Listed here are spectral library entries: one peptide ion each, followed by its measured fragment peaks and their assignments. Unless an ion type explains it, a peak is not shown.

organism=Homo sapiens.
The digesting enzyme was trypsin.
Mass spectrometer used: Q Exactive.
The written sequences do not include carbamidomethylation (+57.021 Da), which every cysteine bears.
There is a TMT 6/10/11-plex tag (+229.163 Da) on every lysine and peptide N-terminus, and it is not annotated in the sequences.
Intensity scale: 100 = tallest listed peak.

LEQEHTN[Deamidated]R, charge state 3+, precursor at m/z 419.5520
110.071|100.0 [immonium H]
112.087|11.1 [immonium R-NH3]
157.108|3.2 [y1-H2O]
158.092|12.3 [y1-NH3]
175.119|63.7 [y1]
221.103|25.6 [int(HT-H2O)]
230.170|52.0 [whole tag]
239.113|5.0 [int(HT)]
249.098|24.6 [int(EH-H2O)]
267.108|3.8 [int(EH)]
272.135|5.1 [y2-H2O]
273.119|6.2 [y2-NH3]
290.145|17.0 [y2]
315.259|11.6 [a1]
343.254|17.2 [b1]
391.192|15.8 [y3]
444.301|9.8 [a2]
472.296|27.1 [b2]
528.252|5.4 [y4]
572.359|6.8 [a3]
600.354|12.6 [b3]
657.294|4.7 [y5]
701.402|6.0 [a4]
729.395|6.1 [b4]
Certainty: 0.99

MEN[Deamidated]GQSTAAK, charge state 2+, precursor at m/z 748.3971
230.170|100.0 [whole tag]
333.215|8.1 [a1]
361.209|11.6 [b1]
376.275|30.6 [y1]
447.313|6.1 [y2]
462.258|4.8 [a2]
490.252|8.0 [b2]
518.350|6.0 [y3]
605.279|27.3 [b3]
619.396|4.2 [y4]
662.300|3.0 [b4]
706.427|2.5 [y5]
790.361|4.0 [b5]
873.502|2.5 [y7-H2O]
891.506|10.7 [y7]
1006.536|2.4 [y8]
Certainty: 0.99

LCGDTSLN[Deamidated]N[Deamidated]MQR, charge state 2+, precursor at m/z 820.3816
112.086|4.7 [immonium R-NH3]
158.092|10.3 [y1-NH3]
175.119|49.2 [y1]
230.170|100.0 [whole tag]
260.106|6.7 [int(MQ)]
286.150|12.7 [y2-NH3]
303.177|6.6 [y2]
315.259|20.3 [a1]
343.254|22.9 [b1]
375.132|4.0 [int(N[Deamidated]MQ)]
417.191|7.1 [y3-NH3]
434.217|73.4 [y3]
475.289|5.7 [a2]
503.284|7.5 [b2]
532.216|11.3 [y4-NH3]
549.243|64.7 [y4]
647.245|4.6 [y5-NH3]
664.270|13.5 [y5]
675.331|34.8 [b4]
776.379|9.6 [b5]
835.421|6.7 [a6]
845.402|8.5 [b6-H2O]
863.411|17.5 [b6]
948.502|6.0 [a7]
965.434|8.1 [y8]
976.496|4.3 [b7]
1091.523|12.1 [b8]
1206.548|6.3 [b9]
1297.508|3.6 [y11]
Certainty: 0.99